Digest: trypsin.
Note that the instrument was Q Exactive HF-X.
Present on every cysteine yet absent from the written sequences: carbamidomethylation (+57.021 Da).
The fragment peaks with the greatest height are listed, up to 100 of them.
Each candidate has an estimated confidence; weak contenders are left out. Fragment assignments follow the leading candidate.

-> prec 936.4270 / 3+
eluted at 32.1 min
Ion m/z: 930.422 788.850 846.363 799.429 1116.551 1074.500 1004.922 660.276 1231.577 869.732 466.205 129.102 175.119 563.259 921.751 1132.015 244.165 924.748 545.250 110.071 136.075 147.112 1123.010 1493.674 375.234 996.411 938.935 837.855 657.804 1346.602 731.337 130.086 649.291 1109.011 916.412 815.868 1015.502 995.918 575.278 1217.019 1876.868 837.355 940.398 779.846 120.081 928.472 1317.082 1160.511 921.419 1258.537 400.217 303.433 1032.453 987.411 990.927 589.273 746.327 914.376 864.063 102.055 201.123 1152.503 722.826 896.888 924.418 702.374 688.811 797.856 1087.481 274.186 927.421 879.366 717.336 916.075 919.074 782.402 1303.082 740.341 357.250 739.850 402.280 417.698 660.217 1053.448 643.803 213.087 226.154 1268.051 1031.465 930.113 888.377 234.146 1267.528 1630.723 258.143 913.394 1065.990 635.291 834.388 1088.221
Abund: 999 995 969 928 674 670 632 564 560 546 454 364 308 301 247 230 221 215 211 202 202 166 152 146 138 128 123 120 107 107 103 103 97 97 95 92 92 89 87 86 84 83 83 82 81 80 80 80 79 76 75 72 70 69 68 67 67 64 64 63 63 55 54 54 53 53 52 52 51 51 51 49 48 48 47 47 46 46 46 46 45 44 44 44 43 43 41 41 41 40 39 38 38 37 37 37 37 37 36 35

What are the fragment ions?
175.119 (y1 +R), 274.186 (y2 +V), 375.234 (y3 +T), 702.374 (y6 +PTE), 799.429 (y7 +P), 400.217 (y7++), 928.472 (y8 +E), 1015.502 (y9 +S), 1116.551 (y10 +T), 1231.577 (y11 +D), 1346.602 (y12 +D), 1493.674 (y13 +F), 1630.723 (y14 +H), 815.868 (y14++), 1876.868 (y16 +FV), 938.935 (y16++), 1074.500 (y18++ +RD), 1132.015 (y19++ +N[Deamidated]), 869.732 (y22+++ +MGR), 545.250 (b5), 660.276 (b6 +N[Deamidated]), 466.205 (b8++ +RD), 589.273 (b10++ +FV), 657.804 (b11++ +H), 731.337 (b12++ +F), 788.850 (b13++ +D), 846.363 (b14++ +D), 896.888 (b15++ +T), 940.398 (b16++ +S), 1004.922 (b17++ +E), 1053.448 (b18++ +P), 1152.503 (b20++ +PT), 1217.019 (b21++ +E), 1317.082 (b23++ +TV), 782.402 (y7-NH3), 1065.990 (y18-NH3++), 1123.010 (y19-H2O++), 913.394 (b8-H2O), 914.376 (b8-NH3), 1160.511 (b10-NH3), 649.291 (b11-NH3++), 722.826 (b12-NH3++), 779.846 (b13-H2O++), 837.355 (b14-H2O++), 837.855 (b14-NH3++), 888.377 (b15-NH3++), 995.918 (b17-H2O++), 996.411 (b17-NH3++), 1258.537 (b22-H2O++), 930.422 (precursor-H2O+++), 201.123 (internal TV), 102.055 (Imm-E), 110.071 (Imm-H), 120.081 (Imm-F)

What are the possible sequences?
1) AEMGRN[Deamidated]RDFVHFDDTSEPPTETVR: 0.99